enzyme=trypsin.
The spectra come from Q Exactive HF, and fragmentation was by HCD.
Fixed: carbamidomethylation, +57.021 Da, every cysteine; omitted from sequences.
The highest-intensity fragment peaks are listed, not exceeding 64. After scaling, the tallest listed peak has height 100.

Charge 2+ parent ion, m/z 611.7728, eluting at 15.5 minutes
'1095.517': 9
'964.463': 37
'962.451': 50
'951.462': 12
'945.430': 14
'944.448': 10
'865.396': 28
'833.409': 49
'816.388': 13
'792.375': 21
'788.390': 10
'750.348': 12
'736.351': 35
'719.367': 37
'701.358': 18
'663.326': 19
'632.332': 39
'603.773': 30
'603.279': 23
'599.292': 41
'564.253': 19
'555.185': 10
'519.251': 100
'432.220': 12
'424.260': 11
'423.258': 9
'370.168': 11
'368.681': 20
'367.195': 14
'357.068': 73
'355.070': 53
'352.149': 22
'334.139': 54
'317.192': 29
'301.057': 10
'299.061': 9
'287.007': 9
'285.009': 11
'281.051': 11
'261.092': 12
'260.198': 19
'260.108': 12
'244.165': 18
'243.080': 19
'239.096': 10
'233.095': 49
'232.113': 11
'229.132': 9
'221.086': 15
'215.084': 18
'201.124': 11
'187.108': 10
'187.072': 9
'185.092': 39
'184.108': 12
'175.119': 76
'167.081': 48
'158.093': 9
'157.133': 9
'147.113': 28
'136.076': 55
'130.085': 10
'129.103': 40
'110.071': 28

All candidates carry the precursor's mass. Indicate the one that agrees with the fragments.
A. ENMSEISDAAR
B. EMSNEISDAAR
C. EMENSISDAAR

Candidate C: EMENSISDAAR.

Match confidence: almost certain
Marked peaks: 158.09 -> y1-NH3, 175.12 -> y1, 229.13 -> y2-NH3, 233.10 -> a2, 243.08 -> b2-H2O, 261.09 -> b2, 317.19 -> y3, 432.22 -> y4, 519.25 -> y5, 632.33 -> y6, 701.36 -> y7-H2O, 719.37 -> y7, 816.39 -> y8-NH3, 833.41 -> y8, 944.45 -> y9-H2O, 945.43 -> y9-NH3, 962.45 -> y9